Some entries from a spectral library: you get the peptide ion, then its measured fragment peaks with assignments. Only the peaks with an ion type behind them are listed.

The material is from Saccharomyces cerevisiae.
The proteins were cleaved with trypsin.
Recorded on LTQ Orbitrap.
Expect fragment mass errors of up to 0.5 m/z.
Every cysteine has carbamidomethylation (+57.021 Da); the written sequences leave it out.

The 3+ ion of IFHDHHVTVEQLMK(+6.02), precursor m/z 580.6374
380.3 [12] = y3-17 or b3-18
394.5 [26] = b6^2
398.4 [13] = b3
434.7 [28] = b7-18^2
444.0 [47] = b7^2
494.1 [79] = b8^2 or y12^3
513.2 [51] = b4
514.3 [15] = b4 M+1
543.2 [37] = y13^3
544.2 [56] = b9^2
546.1 [63] = y9^2
614.6 [100] = y10^2
672.3 [24] = b11^2 or y11^2
740.4 [68] = y12^2
753.5 [24] = y6
814.2 [30] = y13^2
854.4 [83] = y7
855.5 [31] = y7 M+1
953.5 [20] = y8
Est. probability: 0.99

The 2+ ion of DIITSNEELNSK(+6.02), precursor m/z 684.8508
201.1 [8] = a2
229.0 [15] = b2
342.1 [14] = b3
443.2 [11] = b4
467.2 [9] = y4
570.9 [85] = y10^2
596.3 [15] = y5
676.0 [100] = prec-18^2
725.4 [9] = y6
839.3 [18] = y7
909.3 [9] = y8-17
926.3 [44] = y8
1010.5 [10] = y9-17
1027.6 [78] = y9
1140.4 [27] = y10
Est. probability: 0.99

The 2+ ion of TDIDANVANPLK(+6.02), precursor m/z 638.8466
217.2 [11] = b2
363.4 [52] = y3
445.2 [20] = b4
477.3 [88] = y4
498.3 [11] = b5-18
516.3 [13] = b5
548.4 [100] = y5
613.2 [19] = b6-17
629.9 [31] = prec-18^2
647.5 [11] = y6
712.3 [31] = b7-17
729.2 [46] = b7
744.5 [15] = y7-17
761.5 [45] = y7
800.5 [29] = b8
832.6 [37] = y8
896.4 [18] = b9-18
897.4 [35] = b9-17
914.5 [39] = b9
947.7 [49] = y9
1060.7 [33] = y10
Est. probability: 0.99